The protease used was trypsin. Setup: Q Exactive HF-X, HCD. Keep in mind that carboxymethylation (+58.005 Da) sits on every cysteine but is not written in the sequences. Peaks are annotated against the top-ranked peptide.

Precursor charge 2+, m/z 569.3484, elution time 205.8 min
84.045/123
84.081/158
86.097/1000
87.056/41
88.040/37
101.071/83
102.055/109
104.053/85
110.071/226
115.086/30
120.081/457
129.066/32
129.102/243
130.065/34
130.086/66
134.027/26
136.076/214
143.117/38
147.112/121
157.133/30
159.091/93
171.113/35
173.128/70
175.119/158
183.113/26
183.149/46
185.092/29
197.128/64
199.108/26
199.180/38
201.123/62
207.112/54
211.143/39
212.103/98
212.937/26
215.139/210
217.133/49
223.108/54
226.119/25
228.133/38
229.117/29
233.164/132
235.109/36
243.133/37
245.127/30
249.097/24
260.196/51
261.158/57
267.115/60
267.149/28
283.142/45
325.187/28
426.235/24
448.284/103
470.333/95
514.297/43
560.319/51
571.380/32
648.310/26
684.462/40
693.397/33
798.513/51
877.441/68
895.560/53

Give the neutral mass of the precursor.
The neutral mass is 1136.682 Da, from (m/z − 1.00728) × 2.

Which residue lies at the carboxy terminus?
Lysine [K].

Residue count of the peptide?
Number of residues: 10.

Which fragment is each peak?
147.11 is y1+, 260.20 is y2+, 470.33 is y4+, 571.38 is y5+, 684.46 is y6+, 798.51 is y7+, 895.56 is y8+, 448.28 is y8++, 243.13 is b2+, 129.10 is y1-H2O+, 130.09 is y1-NH3+, 102.06 is a1+, 215.14 is a2+, 325.19 is internal IPN, 426.24 is internal PNLT, 84.05 is E-H2O immonium, 84.08 is K-NH3 immonium, 86.10 is L/I immonium, 87.06 is N immonium

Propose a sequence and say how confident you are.
EIPNLTPLIK
Conf.: confident, 99%
Other possibilities: -

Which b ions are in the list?
b2.